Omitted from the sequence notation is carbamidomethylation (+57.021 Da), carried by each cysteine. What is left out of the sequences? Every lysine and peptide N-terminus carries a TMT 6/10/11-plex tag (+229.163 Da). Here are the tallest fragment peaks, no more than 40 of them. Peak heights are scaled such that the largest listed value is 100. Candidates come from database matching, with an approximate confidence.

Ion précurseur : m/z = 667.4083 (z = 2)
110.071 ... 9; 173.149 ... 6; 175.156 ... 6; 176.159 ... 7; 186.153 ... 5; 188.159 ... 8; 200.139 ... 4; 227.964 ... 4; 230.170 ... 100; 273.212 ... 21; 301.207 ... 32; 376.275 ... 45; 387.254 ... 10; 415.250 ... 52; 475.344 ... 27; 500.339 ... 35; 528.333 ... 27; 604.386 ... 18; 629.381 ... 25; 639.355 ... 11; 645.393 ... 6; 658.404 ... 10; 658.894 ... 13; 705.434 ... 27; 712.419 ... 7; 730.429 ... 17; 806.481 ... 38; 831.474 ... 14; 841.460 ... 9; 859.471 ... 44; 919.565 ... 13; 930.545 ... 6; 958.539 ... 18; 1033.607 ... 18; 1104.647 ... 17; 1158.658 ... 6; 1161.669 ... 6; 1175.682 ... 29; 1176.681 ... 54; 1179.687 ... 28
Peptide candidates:
1) ANITTEVK (very high)
Calculated mass: 1332.8019 Da; Share of listed intensity explained: 75%; Backbone bonds with an ion: 7 of 7; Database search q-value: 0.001; Observed mass: 1332.802 Da; Cleavage: one end was not made by the enzyme
Annotation: y1 376.275, y2 475.344, y3 604.386, y4 705.434, y5 806.481, y6 919.565, y7 1033.607, b1 301.207, b2 415.250, b3 528.333, b4 629.381, b5 730.429, b6 859.471, b7 958.539, b5-H2O 712.419, b6-H2O 841.460, a1 273.212, a2 387.254, a3 500.339, a6 831.474, a7 930.545, precursor-H2O^2 658.404, precursor-NH3^2 658.894, cleaved tag 230.170

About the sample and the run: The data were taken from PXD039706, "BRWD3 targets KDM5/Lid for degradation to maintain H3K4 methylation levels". The sample derives from Drosophila melanogaster. Proteolytic enzyme: trypsin. Spectra were recorded on Orbitrap Fusion using HCD fragmentation.